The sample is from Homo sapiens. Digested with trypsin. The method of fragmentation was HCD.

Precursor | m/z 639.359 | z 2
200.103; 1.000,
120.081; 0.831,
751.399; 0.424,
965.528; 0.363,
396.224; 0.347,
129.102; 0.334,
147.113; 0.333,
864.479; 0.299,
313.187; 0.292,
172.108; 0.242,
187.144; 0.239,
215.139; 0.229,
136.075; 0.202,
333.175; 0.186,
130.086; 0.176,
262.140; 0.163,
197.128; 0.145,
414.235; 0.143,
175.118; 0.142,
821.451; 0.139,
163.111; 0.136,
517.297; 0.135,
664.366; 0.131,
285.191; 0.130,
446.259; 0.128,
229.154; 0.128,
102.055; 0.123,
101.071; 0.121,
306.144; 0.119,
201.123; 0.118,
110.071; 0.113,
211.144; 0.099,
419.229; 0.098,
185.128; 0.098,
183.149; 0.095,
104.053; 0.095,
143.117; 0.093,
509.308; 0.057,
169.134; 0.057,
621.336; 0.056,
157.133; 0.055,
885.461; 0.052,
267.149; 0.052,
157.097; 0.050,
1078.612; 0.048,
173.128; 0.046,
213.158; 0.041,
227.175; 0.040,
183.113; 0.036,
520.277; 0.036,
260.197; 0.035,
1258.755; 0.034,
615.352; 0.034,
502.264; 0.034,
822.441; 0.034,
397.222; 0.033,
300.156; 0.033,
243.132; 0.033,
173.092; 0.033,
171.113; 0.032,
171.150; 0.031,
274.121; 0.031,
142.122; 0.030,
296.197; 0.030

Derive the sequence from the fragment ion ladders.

Taking the precursor at m/z 639.359 with its charge of 2+, we get a neutral mass of 1276.703 Da.

y series from the C-terminal end, starting value H2O + H+ (19.018):
y1 147.113: +128.095 = K
y2 262.140: +115.027 = D
y3 333.175: +71.035 = A
y4 446.259: +113.084 = L/I
y5 517.297: +71.038 = A
y6 664.366: +147.069 = F
y7 751.399: +87.033 = S
y8 864.479: +113.080 = L/I
y9 965.528: +101.049 = T
y10 1078.612: +113.084 = L/I
Intact peptide (MH+) less the final y ion: 199.10 = a gap, perhaps A + Q

b ladder, read from the N-terminal end, beginning with a proton (1.007):
b2 200.103: +199.096 = a gap, perhaps A + Q
b3 313.187: +113.084 = L/I
b4 414.235: +101.048 = T

Sequence with mass gaps: [gap 199.096]LTLSFALADK. L = Leu or Ile.

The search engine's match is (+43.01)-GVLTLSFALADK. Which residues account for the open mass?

199.096 = (+43.01)-GV (calculated 199.096)
The whole peptide comes to 1276.703 Da, against 1276.703 measured.

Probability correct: 0.99
Fragment assignments:
- 200.10: b2
- 120.08: imm F
- 751.40: y7
- 965.53: y9
- 396.22: b4-18
- 129.10: y1-18
- 147.11: y1
- 864.48: y8
- 313.19: b3
- 172.11: a2
- 187.14: internal LT-28
- 215.14: internal LT
- 333.18: y3
- 130.09: y1-17
- 262.14: y2
- 197.13: internal LT-18
- 414.24: b4
- 517.30: y5
- 664.37: y6
- 285.19: a3
- 446.26: y4
- 306.14: internal SFA
- 201.12: internal LS
- 419.23: internal LSFA
- 185.13: internal AL
- 509.31: b5-18
- 157.13: internal AL-28
- 1078.61: y10
- 173.13: internal LS-28
- 213.16: internal VL
- 183.11: internal LS-18
- 300.16: internal LAD